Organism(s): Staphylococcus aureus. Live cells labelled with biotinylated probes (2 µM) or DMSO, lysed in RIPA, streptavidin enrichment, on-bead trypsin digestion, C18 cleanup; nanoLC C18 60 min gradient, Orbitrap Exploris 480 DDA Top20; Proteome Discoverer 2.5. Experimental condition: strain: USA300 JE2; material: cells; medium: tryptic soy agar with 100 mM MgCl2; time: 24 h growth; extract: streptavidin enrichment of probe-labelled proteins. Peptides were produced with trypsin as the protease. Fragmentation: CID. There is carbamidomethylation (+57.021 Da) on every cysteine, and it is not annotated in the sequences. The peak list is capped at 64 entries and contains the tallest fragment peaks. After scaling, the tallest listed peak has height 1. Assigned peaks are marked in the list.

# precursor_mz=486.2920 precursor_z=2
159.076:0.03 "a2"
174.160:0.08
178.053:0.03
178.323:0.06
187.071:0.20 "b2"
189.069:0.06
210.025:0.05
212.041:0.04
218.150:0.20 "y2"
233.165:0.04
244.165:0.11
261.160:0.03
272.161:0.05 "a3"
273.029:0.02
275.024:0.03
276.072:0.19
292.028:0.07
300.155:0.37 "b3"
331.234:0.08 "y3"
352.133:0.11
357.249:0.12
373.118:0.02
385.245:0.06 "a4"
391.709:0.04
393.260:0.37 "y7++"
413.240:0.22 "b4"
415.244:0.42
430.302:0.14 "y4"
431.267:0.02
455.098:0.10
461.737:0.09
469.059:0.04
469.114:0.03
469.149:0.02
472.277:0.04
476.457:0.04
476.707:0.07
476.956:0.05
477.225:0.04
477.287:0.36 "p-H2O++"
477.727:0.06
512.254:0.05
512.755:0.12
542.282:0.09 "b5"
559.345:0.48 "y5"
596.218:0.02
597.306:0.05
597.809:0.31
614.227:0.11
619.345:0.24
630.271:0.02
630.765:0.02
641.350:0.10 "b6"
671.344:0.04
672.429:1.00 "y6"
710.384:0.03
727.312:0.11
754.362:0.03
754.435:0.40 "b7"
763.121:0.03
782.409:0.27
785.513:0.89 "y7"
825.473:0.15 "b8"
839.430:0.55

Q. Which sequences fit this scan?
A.
* GEILEVLAK [secure, 99%]